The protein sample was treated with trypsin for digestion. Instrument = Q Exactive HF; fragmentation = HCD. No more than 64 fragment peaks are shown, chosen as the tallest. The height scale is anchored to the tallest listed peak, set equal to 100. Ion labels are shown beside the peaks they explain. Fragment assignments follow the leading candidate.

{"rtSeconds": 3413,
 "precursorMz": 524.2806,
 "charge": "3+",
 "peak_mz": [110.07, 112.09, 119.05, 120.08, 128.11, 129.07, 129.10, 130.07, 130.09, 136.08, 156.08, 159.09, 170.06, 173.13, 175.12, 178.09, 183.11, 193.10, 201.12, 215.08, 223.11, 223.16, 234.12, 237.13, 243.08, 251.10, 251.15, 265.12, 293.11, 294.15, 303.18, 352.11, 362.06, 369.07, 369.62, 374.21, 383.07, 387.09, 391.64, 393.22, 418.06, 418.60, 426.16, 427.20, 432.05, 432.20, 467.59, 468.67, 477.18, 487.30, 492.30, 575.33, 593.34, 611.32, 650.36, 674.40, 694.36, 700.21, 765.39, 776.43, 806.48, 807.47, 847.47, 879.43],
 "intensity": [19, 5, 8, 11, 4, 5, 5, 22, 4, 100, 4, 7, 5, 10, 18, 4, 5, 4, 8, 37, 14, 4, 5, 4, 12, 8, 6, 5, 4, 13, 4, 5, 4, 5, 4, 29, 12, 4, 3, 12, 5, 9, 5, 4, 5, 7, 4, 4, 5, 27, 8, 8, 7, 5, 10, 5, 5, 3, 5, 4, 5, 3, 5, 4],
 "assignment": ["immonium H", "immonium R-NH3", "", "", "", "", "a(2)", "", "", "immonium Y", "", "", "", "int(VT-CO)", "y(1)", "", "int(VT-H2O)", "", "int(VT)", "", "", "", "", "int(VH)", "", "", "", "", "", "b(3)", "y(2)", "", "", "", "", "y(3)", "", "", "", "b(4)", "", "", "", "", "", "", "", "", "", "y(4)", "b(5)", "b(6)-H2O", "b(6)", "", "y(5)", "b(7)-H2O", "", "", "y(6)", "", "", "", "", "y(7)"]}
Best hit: GVHVVTVNDYLAQR
Estimated confidence: 0.99
PTMs: none
Monoisotopic mass: 1569.8263 Da
Share of listed intensity explained: 51%
Observed mass: 1569.820 Da
Order taken from the database: G1-H3